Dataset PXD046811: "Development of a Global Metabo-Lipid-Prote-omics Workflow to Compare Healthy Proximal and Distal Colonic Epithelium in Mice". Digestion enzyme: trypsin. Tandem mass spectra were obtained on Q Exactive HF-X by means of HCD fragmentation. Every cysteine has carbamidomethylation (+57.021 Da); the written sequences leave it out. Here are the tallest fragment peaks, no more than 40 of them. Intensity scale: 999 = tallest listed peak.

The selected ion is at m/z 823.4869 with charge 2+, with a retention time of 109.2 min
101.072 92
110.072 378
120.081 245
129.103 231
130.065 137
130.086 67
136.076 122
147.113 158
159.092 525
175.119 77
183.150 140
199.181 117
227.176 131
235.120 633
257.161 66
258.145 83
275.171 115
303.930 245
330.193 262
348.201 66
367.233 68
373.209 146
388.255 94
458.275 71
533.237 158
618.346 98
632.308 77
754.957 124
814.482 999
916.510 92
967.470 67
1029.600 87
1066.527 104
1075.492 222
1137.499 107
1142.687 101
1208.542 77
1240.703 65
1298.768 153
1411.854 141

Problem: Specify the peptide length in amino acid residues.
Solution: 15 residues long.

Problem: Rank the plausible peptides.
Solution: HPIGVLLNAITELQK
How sure: confident

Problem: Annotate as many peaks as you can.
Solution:
814.482: prec-H2O 2+
235.120: b2
110.072: immonium H
330.193: b3-H2O
129.103: y1-H2O
147.113: y1
1298.768: y12
1411.854: y13
227.176: int(LL)
754.957: y14 2+
199.181: int(LL-CO)
275.171: y2
1142.687: y10
618.346: y5
388.255: y3
101.072: immonium Q
916.510: y8
1029.600: y9
258.145: y2-NH3
458.275: b9 2+
367.233: int(PIGV)
130.086: y1-NH3
348.201: b3
257.161: y2-H2O
1240.703: b12-H2O

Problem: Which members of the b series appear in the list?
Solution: b2, b3 and b9.